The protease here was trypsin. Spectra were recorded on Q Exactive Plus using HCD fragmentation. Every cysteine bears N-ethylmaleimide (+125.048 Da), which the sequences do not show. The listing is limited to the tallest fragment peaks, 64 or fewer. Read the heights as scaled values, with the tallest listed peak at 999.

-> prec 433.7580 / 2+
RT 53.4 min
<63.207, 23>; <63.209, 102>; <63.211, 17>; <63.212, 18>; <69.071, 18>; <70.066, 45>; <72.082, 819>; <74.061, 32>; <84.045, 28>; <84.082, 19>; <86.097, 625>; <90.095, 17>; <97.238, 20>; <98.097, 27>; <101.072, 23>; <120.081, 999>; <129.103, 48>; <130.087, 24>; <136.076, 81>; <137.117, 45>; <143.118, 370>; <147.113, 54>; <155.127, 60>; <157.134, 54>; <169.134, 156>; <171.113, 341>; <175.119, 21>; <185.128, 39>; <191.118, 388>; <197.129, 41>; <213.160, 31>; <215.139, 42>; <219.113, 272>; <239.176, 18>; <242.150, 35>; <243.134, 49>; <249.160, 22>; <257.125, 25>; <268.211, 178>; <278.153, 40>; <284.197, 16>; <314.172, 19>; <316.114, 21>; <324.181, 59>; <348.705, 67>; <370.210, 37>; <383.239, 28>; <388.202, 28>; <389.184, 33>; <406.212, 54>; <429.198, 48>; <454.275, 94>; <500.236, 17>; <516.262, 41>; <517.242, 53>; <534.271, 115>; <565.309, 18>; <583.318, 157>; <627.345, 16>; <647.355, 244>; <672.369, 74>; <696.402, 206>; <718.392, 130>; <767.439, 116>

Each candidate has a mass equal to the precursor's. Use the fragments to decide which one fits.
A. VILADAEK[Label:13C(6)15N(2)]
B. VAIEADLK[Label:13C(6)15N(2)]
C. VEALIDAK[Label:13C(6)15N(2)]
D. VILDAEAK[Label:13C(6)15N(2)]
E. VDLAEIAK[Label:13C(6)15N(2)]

Answer: B, VAIEADLK[Label:13C(6)15N(2)].

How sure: 0.99
Peak annotations:
mz,ion
72.082,imm(V)
84.045,imm(E-H2O)
86.097,imm(L/I)
137.117,y1-H2O
143.118,a2
155.127,y1
157.134,int. AI-CO
171.113,b2
185.128,int. AI
215.139,int. IE-CO
243.134,int. IE
268.211,y2
284.197,b3
314.172,int. AIE
316.114,int. EAD
348.705,y6++
383.239,y3
429.198,int. IEAD
454.275,y4
565.309,y5-H2O
583.318,y5
696.402,y6
767.439,y7